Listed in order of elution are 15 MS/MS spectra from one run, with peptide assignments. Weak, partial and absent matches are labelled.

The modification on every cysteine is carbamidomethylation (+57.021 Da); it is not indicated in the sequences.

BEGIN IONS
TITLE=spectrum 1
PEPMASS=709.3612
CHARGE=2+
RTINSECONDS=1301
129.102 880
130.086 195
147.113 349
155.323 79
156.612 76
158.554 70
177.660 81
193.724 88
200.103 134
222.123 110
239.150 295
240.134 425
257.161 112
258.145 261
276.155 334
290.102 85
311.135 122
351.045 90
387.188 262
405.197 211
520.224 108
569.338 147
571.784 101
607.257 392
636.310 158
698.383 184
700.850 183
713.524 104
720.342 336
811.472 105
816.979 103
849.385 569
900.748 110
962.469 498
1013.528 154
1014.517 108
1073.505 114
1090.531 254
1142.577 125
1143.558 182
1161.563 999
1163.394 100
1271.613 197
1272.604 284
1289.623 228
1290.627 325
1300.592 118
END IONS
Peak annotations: 147.113 (y1 +K) | 276.155 (y2 +E) | 405.197 (y3 +E) | 520.224 (y4 +D) | 607.257 (y5 +S) | 720.342 (y6 +L) | 849.385 (y7 +E) | 962.469 (y8 +I) | 1090.531 (y9 +Q) | 1161.563 (y10 +A) | 1289.623 (y11 +Q) | 257.161 (b2 +KQ) | 569.338 (b5 +AQI) | 698.383 (b6 +E) | 811.472 (b7 +L) | 1013.528 (b9 +SD) | 1142.577 (b10 +E) | 571.784 (b10²⁺) | 1271.613 (b11 +E) | 636.310 (b11²⁺) | 129.102 (y1-H2O) | 130.086 (y1-NH3) | 258.145 (y2-H2O) | 387.188 (y3-H2O) | 1073.505 (y9-NH3) | 1143.558 (y10-H2O) | 1272.604 (y11-NH3) | 239.150 (b2-H2O) | 240.134 (b2-NH3) | 700.850 (precursor-NH3²⁺) | 200.103 (internal-QA) | 1290.627 (y11+i)
Peptide candidates: {"KQAQIELSDEEK": 0.99}

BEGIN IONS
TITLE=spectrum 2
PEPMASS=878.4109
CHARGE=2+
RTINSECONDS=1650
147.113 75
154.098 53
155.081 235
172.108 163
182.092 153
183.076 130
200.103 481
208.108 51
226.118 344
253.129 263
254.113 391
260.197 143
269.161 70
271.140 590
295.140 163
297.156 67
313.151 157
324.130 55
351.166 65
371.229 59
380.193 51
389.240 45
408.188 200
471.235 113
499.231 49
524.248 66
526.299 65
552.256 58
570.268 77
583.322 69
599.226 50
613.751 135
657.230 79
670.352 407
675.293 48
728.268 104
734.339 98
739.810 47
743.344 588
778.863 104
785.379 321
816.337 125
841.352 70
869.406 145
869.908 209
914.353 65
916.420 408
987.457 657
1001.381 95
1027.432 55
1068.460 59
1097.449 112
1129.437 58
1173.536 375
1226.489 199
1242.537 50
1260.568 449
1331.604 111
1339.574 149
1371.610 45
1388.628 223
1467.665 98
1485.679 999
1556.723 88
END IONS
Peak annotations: 147.113 (y1 +K) | 260.197 (y2 +I) | 389.240 (y3 +E) | 526.299 (y4 +H) | 583.322 (y5 +G) | 670.352 (y6 +S) | 785.379 (y7 +D) | 916.420 (y8 +M) | 987.457 (y9 +A) | 1173.536 (y10 +W) | 1260.568 (y11 +S) | 1331.604 (y12 +A) | 1388.628 (y13 +G) | 1485.679 (y14 +P) | 743.344 (y14²⁺) | 1556.723 (y15 +A) | 778.863 (y15²⁺) | 200.103 (b2 +QA) | 271.140 (b3 +A) | 371.229 (y3-H2O) | 1371.610 (y13-NH3) | 1467.665 (y14-H2O) | 734.339 (y14-H2O²⁺) | 182.092 (b2-H2O) | 183.076 (b2-NH3) | 253.129 (b3-H2O) | 254.113 (b3-NH3) | 351.166 (b4-NH3) | 408.188 (b5-NH3) | 1068.460 (b11-H2O) | 675.293 (b14-H2O²⁺) | 739.810 (b15-H2O²⁺) | 172.108 (a2) | 869.406 (precursor-H2O²⁺) | 155.081 (internal-PG) | 226.118 (internal-APG) | 297.156 (internal-AAPG) | 313.151 (internal-PGAS) | 324.130 (internal-GHE) | 380.193 (internal-HEI) | 499.231 (internal-PGASW) | 570.268 (internal-PGASWA) | 869.908 (precursor-H2O²⁺+i)
Peptide candidates: {"QAAPGASWAMDSGHEIK": 0.99}

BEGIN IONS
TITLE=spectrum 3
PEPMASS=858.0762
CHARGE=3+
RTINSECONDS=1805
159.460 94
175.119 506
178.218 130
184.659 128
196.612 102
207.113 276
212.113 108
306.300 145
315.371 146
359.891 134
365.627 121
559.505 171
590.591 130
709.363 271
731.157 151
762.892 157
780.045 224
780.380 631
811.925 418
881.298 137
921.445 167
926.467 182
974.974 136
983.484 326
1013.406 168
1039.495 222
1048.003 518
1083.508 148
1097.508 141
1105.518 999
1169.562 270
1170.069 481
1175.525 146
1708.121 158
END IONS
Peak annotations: 175.119 (y1 +R) | 709.363 (y5) | 921.445 (y7 +PD) | 811.925 (y12²⁺) | 926.467 (y14²⁺ +ND) | 983.484 (y15²⁺ +N) | 1048.003 (y16²⁺ +E) | 1105.518 (y17²⁺ +D) | 1169.562 (y18²⁺ +K) | 780.045 (y18³⁺) | 974.974 (y15-NH3²⁺) | 1039.495 (y16-NH3²⁺) | 207.113 (a2) | 1170.069 (y18²⁺+i)
Peptide candidates: {"AYKDENNDVWLFRPDENYKR": 0.90}

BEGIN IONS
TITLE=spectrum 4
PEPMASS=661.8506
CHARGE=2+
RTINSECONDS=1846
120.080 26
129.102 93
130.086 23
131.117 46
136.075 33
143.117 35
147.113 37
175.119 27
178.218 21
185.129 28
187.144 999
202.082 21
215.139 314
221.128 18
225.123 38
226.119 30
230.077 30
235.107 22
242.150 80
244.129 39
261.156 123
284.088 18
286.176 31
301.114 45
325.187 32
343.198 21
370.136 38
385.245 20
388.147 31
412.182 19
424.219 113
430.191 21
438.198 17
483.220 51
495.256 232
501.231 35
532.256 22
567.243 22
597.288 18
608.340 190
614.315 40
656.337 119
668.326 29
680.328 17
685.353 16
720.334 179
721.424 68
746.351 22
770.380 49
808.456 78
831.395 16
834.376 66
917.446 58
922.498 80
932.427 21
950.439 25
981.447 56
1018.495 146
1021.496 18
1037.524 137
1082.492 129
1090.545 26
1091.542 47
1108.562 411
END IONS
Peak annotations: 147.113 (y1 +K) | 261.156 (y2 +N) | 424.219 (y3 +Y) | 495.256 (y4 +A) | 608.340 (y5 +I) | 721.424 (y6 +I) | 808.456 (y7 +S) | 922.498 (y8 +N) | 1037.524 (y9 +D) | 1108.562 (y10 +A) | 215.139 (b2 +TL) | 286.176 (b3 +A) | 129.102 (y1-H2O) | 130.086 (y1-NH3) | 244.129 (y2-NH3) | 1090.545 (y10-H2O) | 1091.542 (y10-NH3) | 187.144 (a2) | 185.129 (internal-LA) | 202.082 (internal-NS) | 230.077 (internal-DN) | 235.107 (internal-AY) | 301.114 (internal-ADN) | 385.245 (internal-SIIA) | 388.147 (internal-ADNS) | 430.191 (internal-DNSI) | 136.075 (Imm-Y)
Peptide candidates: {"TLADNSIIAYNK": 0.99}
Likely also present: LQTFNPATM(ox)ER [z=2] - 175.119 (y1) | 242.150 (b2) | 343.198 (b3) | 720.334 (y6) | 834.376 (y7) | 981.447 (y8) | 1082.492 (y9)

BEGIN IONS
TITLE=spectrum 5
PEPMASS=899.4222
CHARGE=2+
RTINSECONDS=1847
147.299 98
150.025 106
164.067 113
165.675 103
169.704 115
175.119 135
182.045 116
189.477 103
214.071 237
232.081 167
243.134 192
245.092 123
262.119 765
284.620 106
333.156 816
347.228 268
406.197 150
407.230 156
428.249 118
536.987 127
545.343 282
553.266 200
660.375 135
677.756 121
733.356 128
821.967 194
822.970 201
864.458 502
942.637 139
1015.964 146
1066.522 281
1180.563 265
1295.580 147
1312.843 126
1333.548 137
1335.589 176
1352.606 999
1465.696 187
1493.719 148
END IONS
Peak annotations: 175.119 (y1 +R) | 545.343 (y4 +EKL) | 660.375 (y5 +D) | 864.458 (y7 +GF) | 1066.522 (y9 +SD) | 1180.563 (y10 +N) | 1295.580 (y11 +D) | 1352.606 (y12 +G) | 1465.696 (y13 +I) | 733.356 (y13²⁺) | 262.119 (b2 +FN) | 333.156 (b3 +A) | 1335.589 (y12-NH3) | 245.092 (b2-NH3)
Peptide candidates: {"FNAIGDNSDGFDEKLR": 0.99}

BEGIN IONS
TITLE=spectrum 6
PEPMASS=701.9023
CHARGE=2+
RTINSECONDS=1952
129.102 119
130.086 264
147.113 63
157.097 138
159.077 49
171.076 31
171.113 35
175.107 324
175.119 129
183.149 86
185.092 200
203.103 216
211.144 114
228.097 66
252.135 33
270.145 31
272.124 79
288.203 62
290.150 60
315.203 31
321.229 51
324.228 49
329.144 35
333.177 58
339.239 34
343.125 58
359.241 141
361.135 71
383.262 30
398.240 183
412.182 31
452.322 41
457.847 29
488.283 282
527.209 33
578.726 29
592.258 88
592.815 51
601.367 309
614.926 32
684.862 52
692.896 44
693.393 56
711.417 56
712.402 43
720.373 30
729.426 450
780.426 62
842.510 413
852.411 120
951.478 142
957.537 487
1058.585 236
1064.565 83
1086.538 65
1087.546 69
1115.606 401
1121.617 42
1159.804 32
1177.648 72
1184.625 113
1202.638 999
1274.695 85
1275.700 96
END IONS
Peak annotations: 147.113 (y1 +K) | 333.177 (y3 +GE) | 592.258 (y6 +SGD) | 852.411 (y8 +FI) | 951.478 (y9 +V) | 1064.565 (y10 +I) | 1177.648 (y11 +L) | 1274.695 (y12 +P) | 339.239 (b3 +KPL) | 452.322 (b4 +I) | 129.102 (y1-H2O) | 130.086 (y1-NH3) | 321.229 (b3-H2O) | 692.896 (precursor-H2O²⁺) | 693.393 (precursor-NH3²⁺) | 1275.700 (y12+i)
Peptide candidates: {"KPLIVFISGDGEK": 0.90}
Likely also present: TTSGTDLQIEALR [z=2] - 175.119 (y1) | 203.103 (b2) | 288.203 (y2) | 359.241 (y3) | 488.283 (y4) | 601.367 (y5) | 729.426 (y6) | 842.510 (y7) | 957.537 (y8) | 1058.585 (y9) | 1115.606 (y10) | 1202.638 (y11)

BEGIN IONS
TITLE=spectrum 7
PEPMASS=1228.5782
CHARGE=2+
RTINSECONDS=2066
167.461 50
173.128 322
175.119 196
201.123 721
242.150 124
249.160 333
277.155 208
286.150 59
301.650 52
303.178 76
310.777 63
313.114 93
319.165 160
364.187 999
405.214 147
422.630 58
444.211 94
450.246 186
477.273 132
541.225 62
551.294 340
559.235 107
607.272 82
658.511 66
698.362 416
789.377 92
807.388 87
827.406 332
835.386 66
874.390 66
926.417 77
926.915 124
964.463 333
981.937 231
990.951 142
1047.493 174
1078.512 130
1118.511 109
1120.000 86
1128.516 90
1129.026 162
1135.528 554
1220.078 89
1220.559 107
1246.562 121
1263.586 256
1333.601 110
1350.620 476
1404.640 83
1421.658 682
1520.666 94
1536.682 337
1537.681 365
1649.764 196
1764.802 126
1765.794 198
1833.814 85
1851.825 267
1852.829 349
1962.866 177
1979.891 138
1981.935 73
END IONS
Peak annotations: 175.119 (y1 +R) | 303.178 (y2 +Q) | 450.246 (y3 +F) | 551.294 (y4 +T) | 698.362 (y5 +F) | 827.406 (y6 +E) | 964.463 (y7 +H) | 1078.512 (y8 +N) | 1135.528 (y9 +G) | 1263.586 (y10 +Q) | 1350.620 (y11 +S) | 1421.658 (y12 +A) | 1536.682 (y13 +D) | 1649.764 (y14 +L) | 1764.802 (y15 +D) | 1851.825 (y16 +S) | 926.417 (y16²⁺) | 1979.891 (y17 +Q) | 1128.516 (y19²⁺ +YI) | 201.123 (b2 +TV) | 364.187 (b3 +Y) | 477.273 (b4 +I) | 807.388 (b7 +QSD) | 286.150 (y2-NH3) | 1118.511 (y9-NH3) | 1246.562 (y10-NH3) | 1333.601 (y11-NH3) | 1404.640 (y12-NH3) | 874.390 (y15-NH3²⁺) | 1833.814 (y16-H2O) | 1962.866 (y17-NH3) | 981.937 (y17-NH3²⁺) | 1120.000 (y19-NH3²⁺) | 789.377 (b7-H2O) | 173.128 (a2) | 242.150 (internal-IQ) | 249.160 (internal-YI-CO) | 277.155 (internal-YI) | 405.214 (internal-YIQ) | 444.211 (internal-IQSD) | 926.915 (y16²⁺+i) | 1129.026 (y19²⁺+i) | 1537.681 (y13+i) | 1765.794 (y15+i) | 1852.829 (y16+i)
Peptide candidates: {"TVYIQSDLDASQGNHEFTFQR": 0.99}

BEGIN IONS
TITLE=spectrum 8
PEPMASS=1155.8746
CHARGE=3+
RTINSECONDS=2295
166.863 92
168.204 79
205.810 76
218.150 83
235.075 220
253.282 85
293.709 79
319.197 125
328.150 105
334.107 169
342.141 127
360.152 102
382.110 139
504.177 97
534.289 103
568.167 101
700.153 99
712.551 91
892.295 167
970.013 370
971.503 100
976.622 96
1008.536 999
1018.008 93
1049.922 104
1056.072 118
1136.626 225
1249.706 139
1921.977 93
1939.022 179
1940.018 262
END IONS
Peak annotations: 218.150 (y2 +AK) | 319.197 (y3 +T) | 534.289 (y5 +TN) | 1008.536 (y9) | 1136.626 (y10 +K) | 1249.706 (y11 +L) | 1939.022 (y17) | 970.013 (y17²⁺) | 235.075 (b2 +SM(ox)) | 382.110 (b3 +M(ox)) | 1921.977 (y17-NH3) | 504.177 (b5-CH4SO) | 892.295 (b9-CH4SO) | 328.150 (internal-PTE) | 334.107 (internal-M(ox)GE) | 360.152 (internal-NSSA) | 1940.018 (y17+i)
Peptide candidates: {"SM(ox)M(ox)GESDADINSSAVPTEFNTLKPYITTNTAK": 0.90}

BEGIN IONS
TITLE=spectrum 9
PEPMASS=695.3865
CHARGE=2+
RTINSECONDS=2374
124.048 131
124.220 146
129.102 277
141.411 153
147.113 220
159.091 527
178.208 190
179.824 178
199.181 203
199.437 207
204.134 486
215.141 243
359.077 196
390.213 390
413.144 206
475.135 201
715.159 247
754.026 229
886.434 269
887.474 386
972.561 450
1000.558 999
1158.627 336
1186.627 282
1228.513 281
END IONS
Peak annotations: 147.113 (y1 +K) | 204.134 (y2 +G) | 390.213 (y3 +W) | 887.474 (b8) | 1000.558 (b9 +L) | 1186.627 (b10 +W) | 129.102 (y1-H2O) | 972.561 (a9) | 159.091 (Imm-W)
Peptide candidates: {"GDRFLQGLLWGK": 0.90}

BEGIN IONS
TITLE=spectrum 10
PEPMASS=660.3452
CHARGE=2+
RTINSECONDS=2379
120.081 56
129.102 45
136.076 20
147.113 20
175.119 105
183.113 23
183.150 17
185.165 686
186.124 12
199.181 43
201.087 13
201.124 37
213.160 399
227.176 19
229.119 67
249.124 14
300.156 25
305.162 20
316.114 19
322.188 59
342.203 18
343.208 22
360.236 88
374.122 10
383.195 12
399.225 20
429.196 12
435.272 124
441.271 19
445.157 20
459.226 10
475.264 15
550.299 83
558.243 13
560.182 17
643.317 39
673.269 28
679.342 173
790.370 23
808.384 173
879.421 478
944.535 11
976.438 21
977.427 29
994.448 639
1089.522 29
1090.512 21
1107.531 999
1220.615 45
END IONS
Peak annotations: 175.119 (y1 +R) | 322.188 (y2 +F) | 435.272 (y3 +I) | 550.299 (y4 +D) | 679.342 (y5 +E) | 808.384 (y6 +E) | 879.421 (y7 +A) | 994.448 (y8 +D) | 1107.531 (y9 +L) | 1220.615 (y10 +I) | 213.160 (b2 +VI) | 441.271 (b4 +LD) | 305.162 (y2-NH3) | 790.370 (y6-H2O) | 976.438 (y8-H2O) | 977.427 (y8-NH3) | 1089.522 (y9-H2O) | 1090.512 (y9-NH3) | 185.165 (a2) | 199.181 (internal-IL-CO) | 201.087 (internal-AE) | 201.124 (internal-LD-CO) | 227.176 (internal-IL) | 229.119 (internal-LD) | 300.156 (internal-LDA) | 316.114 (internal-DAE) | 342.203 (internal-ILD) | 374.122 (internal-EED) | 429.196 (internal-LDAE) | 445.157 (internal-DAEE) | 120.081 (Imm-F)
Peptide candidates: {"VILDAEEDIFR": 0.99}

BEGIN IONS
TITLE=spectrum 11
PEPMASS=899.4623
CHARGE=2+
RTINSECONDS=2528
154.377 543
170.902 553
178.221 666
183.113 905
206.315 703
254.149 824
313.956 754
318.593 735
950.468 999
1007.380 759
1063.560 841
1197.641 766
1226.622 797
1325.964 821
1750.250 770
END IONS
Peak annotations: 950.468 (y7) | 1063.560 (y8 +L) | 1226.622 (y9 +Y) | 183.113 (b2-H2O) | 254.149 (b3-H2O)
Peptide candidates: {"VTASNVYLFNNWIEK": 0.60, "another sequence or form": 0.40}

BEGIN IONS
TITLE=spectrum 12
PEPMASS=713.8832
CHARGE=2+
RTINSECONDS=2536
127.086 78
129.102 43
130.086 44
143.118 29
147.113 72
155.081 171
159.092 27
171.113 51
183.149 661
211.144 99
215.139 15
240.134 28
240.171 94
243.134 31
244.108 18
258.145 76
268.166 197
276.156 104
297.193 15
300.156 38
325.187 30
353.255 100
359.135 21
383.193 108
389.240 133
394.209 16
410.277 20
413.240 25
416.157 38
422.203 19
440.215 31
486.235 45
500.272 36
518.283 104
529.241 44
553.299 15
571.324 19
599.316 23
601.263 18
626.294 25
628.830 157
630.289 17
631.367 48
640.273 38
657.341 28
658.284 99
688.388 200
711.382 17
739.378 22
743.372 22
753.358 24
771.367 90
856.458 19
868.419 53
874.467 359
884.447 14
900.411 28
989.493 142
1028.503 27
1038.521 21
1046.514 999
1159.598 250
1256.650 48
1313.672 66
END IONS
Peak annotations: 147.113 (y1 +K) | 276.156 (y2 +E) | 389.240 (y3 +I) | 518.283 (y4 +E) | 631.367 (y5 +L) | 688.388 (y6 +G) | 874.467 (y7 +W) | 989.493 (y8 +D) | 1046.514 (y9 +G) | 1159.598 (y10 +I) | 1256.650 (y11 +P) | 628.830 (y11²⁺) | 1313.672 (y12 +G) | 657.341 (y12²⁺) | 171.113 (b2 +LG) | 268.166 (b3 +P) | 553.299 (b6 +IGD) | 739.378 (b7 +W) | 1038.521 (b10 +GLE) | 129.102 (y1-H2O) | 130.086 (y1-NH3) | 258.145 (y2-H2O) | 500.272 (y4-H2O) | 856.458 (y7-H2O) | 1028.503 (y9-H2O) | 143.118 (a2) | 240.171 (a3) | 711.382 (a7) | 127.086 (internal-GP-CO) | 155.081 (internal-GP) | 183.149 (internal-PI-CO) | 211.144 (internal-PI) | 215.139 (internal-LE-CO) | 243.134 (internal-LE) | 244.108 (internal-WG) | 300.156 (internal-GLE) | 325.187 (internal-GPIG) | 359.135 (internal-GDW) | 383.193 (internal-PIGD) | 413.240 (internal-GLEI) | 416.157 (internal-GDWG) | 486.235 (internal-WGLE) | 626.294 (internal-PIGDWG) | 159.092 (Imm-W)
Peptide candidates: {"LGPIGDWGLEIEK": 0.99}

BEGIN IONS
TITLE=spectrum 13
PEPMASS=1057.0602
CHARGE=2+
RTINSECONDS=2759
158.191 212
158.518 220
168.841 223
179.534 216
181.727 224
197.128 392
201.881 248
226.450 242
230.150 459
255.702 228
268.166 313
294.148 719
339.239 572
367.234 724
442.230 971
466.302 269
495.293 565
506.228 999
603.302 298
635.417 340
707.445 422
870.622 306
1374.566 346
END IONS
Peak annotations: 294.148 (y2 +M(ox)K) | 506.228 (y4 +PD) | 197.128 (b2 +VP) | 367.234 (b4 +LG) | 466.302 (b5 +V) | 707.445 (b7 +QL) | 230.150 (y2-CH4SO) | 442.230 (y4-CH4SO) | 339.239 (a4) | 268.166 (internal-PLG) | 495.293 (internal-PLGVQ)
Peptide candidates: {"VPLGVQLVNNFINAQPDM(ox)K": 0.90}

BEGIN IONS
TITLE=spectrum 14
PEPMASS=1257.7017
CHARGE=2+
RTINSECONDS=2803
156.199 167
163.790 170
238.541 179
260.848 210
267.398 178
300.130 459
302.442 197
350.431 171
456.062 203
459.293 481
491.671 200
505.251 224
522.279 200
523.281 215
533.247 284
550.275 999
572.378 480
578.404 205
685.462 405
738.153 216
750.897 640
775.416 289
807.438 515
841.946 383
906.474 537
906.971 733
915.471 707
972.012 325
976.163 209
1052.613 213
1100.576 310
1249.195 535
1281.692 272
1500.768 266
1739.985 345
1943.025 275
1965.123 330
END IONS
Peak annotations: 459.293 (y4) | 572.378 (y5 +I) | 685.462 (y6 +I) | 1739.985 (y16) | 1965.123 (y18 +PK) | 300.130 (b3 +NQG) | 550.275 (b5 +LH) | 775.416 (b7 +PK) | 1100.576 (b10 +PID) | 1500.768 (b14) | 750.897 (b14²⁺) | 807.438 (b15²⁺ +L) | 915.471 (b17²⁺ +SE) | 1943.025 (b18 +I) | 972.012 (b18²⁺) | 533.247 (b5-NH3) | 841.946 (b16-H2O²⁺) | 906.474 (b17-H2O²⁺) | 906.971 (b17-NH3²⁺) | 522.279 (a5) | 1249.195 (precursor-NH3²⁺)
Peptide candidates: {"NQGLHPKPIDSAELLSEIIAQIK": 0.90}

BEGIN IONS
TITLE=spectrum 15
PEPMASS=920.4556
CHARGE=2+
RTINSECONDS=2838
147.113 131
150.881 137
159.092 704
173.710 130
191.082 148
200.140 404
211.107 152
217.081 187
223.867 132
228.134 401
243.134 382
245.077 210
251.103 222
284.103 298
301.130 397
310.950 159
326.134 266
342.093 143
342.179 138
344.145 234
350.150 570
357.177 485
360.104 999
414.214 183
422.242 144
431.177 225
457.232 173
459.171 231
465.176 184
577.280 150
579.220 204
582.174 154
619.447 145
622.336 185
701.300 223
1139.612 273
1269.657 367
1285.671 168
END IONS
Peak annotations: 147.113 (y1 +K) | 422.242 (y3 +QF) | 1139.612 (y9) | 245.077 (b2 +DE) | 360.104 (b3 +D) | 459.171 (b4 +V) | 701.300 (b6 +IE) | 342.093 (b3-H2O) | 217.081 (a2) | 431.177 (a4) | 326.134 (internal-EDV-H2O) | 344.145 (internal-EDV) | 457.232 (internal-EDVI)
Peptide candidates: {"DEDVIEIELYAQQFK": 0.90}

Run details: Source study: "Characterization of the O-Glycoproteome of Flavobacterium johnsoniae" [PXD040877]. Sample from Flavobacterium johnsoniae UW101. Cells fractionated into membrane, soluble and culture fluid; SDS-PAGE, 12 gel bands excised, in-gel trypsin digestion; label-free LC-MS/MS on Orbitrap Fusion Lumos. The protease here was trypsin. Acquisition was done on Orbitrap Fusion Lumos.